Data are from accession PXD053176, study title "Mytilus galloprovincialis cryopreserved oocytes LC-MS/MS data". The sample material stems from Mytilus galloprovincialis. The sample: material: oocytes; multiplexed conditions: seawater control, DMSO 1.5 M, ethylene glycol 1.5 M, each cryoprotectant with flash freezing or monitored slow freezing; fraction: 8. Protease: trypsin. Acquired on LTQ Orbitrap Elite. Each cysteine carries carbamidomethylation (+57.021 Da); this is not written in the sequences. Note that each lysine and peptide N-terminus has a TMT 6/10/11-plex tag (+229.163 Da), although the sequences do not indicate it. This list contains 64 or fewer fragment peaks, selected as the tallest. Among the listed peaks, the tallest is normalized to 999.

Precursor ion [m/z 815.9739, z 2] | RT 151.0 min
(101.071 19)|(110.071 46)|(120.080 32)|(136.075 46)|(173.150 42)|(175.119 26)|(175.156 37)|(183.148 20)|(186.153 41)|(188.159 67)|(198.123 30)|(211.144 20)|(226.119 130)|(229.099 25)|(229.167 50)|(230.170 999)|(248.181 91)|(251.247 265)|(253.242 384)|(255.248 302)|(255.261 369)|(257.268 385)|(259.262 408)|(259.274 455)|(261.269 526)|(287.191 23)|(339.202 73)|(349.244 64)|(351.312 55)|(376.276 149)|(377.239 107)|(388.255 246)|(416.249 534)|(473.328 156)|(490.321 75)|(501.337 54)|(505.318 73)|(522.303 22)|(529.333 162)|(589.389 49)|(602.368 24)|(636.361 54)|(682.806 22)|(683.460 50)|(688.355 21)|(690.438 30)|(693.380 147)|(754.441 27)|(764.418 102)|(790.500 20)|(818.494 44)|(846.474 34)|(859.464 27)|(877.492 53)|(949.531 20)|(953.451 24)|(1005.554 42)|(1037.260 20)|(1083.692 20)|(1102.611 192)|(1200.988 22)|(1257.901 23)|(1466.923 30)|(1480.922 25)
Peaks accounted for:
- immonium Q, 101.071
- tag ion, 230.170
- IPQ internal, 339.202
- y1+, 376.276
- a1+, 388.255
- b1+, 416.249
- a2+, 501.337
- y2+, 505.318
- b2+, 529.333
- y3+, 636.361
- y4+, 693.380
- b4+, 754.441
- y5+, 764.418
- y6+, 877.492
- y7+, 1005.554
- y8+, 1102.611
Top hit: WIPQLAGMEK (prob. 99%)
Matched intensity: 38% | Backbone bonds with an ion: 9 of 9 | Residues the ladder does not order: none